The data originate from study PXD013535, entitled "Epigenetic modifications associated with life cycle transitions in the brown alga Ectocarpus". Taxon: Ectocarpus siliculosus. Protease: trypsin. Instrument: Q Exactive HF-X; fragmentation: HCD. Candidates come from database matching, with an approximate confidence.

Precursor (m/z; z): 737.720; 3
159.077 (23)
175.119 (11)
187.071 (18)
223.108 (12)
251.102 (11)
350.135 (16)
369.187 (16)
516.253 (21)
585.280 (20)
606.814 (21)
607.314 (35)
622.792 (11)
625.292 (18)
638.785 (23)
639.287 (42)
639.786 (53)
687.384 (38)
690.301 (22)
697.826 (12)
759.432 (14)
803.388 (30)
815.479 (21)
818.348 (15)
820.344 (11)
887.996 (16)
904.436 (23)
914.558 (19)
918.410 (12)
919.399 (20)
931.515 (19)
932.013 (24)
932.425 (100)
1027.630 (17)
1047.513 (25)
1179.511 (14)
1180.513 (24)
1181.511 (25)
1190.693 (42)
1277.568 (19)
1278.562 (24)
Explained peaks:
* 687.384 = y6+
* 815.479 = y7+
* 914.558 = y8+
* 1027.630 = y9+
* 1190.693 = y10+
* 759.432 = y13++
* 887.996 = y16++
* 931.515 = y17++
* 187.071 = b2+
* 350.135 = b3+
* 159.077 = a2+
* 932.013 = y17++ isotope
Peptide candidates: {"DAYSGSINNVYIVKPTGWVK": 0.90}
Modified residues: none | Formula: C102H155N25O30 | Theoretical neutral mass: 2210.1372 Da | Bonds covered: 9 of 19 | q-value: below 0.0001 | Taxon: Ectocarpus siliculosus